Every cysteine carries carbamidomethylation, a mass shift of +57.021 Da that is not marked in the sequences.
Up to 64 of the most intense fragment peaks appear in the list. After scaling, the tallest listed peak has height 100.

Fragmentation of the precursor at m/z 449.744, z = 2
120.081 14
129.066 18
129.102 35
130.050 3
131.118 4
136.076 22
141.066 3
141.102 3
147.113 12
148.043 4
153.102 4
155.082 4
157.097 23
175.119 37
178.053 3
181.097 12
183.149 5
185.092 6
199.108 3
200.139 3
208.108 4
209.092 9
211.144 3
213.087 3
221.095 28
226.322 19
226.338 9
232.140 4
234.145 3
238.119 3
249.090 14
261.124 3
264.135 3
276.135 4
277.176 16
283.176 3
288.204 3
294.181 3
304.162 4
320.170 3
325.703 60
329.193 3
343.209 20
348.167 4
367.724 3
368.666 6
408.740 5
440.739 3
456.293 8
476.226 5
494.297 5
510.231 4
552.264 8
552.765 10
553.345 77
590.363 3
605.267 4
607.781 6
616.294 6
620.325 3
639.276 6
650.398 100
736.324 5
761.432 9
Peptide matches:
1. M(+15.99)TPPLPAR | very strong, 99%
PTMs: oxidation on M1 | Theoretical neutral mass: 897.4742 Da | Matched intensity: 54% | Cleavages seen: 5 of 7 | Protein match: Glial fibrillary acidic protein (Gfap, P47819) | Organism: Rattus norvegicus | Neutral mass: 897.473 Da
Labelled peaks: 650.398 = y6+ | 553.345 = y5+ | 325.703 = y6++ | 175.119 = y1+ | 221.095 = a2+ | 343.209 = y3+ | 277.176 = y5++ | 249.090 = b2+ | 181.097 = int. TP-H2O | 456.293 = y4+ | 185.092 = b2-CH4SO+ | 183.149 = int. PL-CO | 211.144 = int. PL | 199.108 = int. TP | 440.739 = precursor-H2O++

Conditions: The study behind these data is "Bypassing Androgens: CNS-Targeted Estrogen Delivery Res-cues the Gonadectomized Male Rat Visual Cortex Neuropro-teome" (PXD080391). Source organism: Rattus norvegicus. Sample details: strain: Brown Norway; material: visual cortex. Digest: trypsin. MS/MS acquired on Orbitrap Exploris 480.